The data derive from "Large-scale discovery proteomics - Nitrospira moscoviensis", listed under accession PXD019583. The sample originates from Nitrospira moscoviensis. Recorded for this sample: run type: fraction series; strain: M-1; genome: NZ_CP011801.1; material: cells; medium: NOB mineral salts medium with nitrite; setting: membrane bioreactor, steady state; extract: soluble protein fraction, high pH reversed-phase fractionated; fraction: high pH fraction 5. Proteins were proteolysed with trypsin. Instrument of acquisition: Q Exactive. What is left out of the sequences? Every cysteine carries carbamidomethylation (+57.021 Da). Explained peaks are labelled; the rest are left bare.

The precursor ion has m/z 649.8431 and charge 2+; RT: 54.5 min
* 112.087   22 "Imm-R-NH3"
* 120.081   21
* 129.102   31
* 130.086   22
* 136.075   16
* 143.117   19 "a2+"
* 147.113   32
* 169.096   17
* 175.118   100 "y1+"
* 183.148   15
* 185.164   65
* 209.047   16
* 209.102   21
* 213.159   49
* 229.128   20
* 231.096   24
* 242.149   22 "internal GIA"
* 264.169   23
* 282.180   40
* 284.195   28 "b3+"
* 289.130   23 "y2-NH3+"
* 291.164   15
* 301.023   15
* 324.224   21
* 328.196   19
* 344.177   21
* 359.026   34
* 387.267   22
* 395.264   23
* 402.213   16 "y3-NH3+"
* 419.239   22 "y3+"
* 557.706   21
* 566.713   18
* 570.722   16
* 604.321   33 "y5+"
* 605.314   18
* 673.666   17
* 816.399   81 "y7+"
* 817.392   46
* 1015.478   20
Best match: LGIAQPDANLMR
Assignment confidence: 90%
Could also be: nothing close
Precursor error: -7.4 ppm; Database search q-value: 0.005; Protein: HTH cro/C1-type domain-containing protein (NITMOv2_0066, A0A0K2G6E3); Location: 27-38; Observed mass: 1297.672 Da; Stretches of unproven order: L1-I3, A4-Q5, P6-D7, A8-N9, L10-M11